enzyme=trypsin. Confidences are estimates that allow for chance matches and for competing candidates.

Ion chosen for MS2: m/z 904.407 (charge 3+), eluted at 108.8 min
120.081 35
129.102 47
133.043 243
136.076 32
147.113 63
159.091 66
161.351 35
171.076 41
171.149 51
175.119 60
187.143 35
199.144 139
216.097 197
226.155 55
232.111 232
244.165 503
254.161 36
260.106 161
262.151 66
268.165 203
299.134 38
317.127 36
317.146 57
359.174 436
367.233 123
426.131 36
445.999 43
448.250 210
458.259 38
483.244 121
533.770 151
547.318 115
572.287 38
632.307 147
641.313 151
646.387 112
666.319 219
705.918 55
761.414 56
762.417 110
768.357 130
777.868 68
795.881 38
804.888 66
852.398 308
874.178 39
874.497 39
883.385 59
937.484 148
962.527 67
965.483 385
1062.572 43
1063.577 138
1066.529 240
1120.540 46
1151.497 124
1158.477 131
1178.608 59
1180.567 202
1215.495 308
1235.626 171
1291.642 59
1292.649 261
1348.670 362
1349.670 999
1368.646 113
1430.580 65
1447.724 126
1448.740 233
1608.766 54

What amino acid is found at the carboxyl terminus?
The residue is lysine (K).

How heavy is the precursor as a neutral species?
First m/z − 1.00728, then × 3: 2710.199 Da.

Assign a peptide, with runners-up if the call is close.
RPPEGEWLTNTSQGGSMDYM[Oxidation]DVPK [99%]

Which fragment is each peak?
147.113 y1
244.165 y2
458.259 y4
768.357 y6
883.385 y7
1158.477 y10
1215.495 y11
1430.580 y13
254.161 b2
666.319 b6
852.398 b7
965.483 b8
483.244 b8++
1066.529 b9
533.770 b9++
1180.567 b10
641.313 b11++
1368.646 b12
129.102 y1-H2O
226.155 y2-H2O
1151.497 y11-CH4SO
632.307 b11-H2O++
937.484 a8
299.134 int(TNT-H2O)
317.146 int(TNT)
426.131 int(DYM[Oxidation])
136.076 immonium Y
159.091 immonium W
Likely also present: VVC[Carbamidomethyl]VGGGDTSIDVVSVSR (2+), giving y1 175.119, b2 199.144, y2 262.151, b3 359.174, y4 448.250, y5 547.318, b6 572.287, y6 646.387, y7 761.414, y8 874.497, y10 1062.572, y13 1291.642, y14 1348.670